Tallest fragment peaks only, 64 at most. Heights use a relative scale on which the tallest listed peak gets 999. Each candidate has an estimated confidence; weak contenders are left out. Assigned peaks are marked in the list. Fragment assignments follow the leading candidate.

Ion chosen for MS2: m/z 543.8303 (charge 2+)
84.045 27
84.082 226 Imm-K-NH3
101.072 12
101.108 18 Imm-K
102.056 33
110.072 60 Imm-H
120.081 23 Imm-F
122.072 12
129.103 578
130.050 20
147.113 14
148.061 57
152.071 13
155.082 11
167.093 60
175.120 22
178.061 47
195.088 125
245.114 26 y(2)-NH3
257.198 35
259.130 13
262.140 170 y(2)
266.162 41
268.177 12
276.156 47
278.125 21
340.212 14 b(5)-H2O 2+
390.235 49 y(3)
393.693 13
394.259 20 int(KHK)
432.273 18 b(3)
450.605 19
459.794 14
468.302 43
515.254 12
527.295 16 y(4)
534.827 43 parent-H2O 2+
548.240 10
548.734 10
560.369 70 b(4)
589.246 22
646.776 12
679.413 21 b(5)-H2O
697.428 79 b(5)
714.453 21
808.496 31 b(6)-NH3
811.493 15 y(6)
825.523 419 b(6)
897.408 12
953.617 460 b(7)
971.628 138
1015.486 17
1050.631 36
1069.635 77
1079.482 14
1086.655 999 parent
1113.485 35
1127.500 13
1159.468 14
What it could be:
1) FKRKHKKD (0.99)
Elemental formula: C49H83N17O11
Precursor error: +0.2 ppm
Intensity explained: 62%
Peptide ends: one end was not made by the enzyme
Order not fixed by the main ion series: F1-K2

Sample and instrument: The analysed material came from Homo sapiens. Sample details: strain: HEK 293T cells (expression host); material: purified recombinant Sgk3 protein; extract: GluC digest. Digestion: Glu-C. Run on Q Exactive. Fragment m/z values are singly charged equivalents where a charge could be assigned, and as recorded otherwise.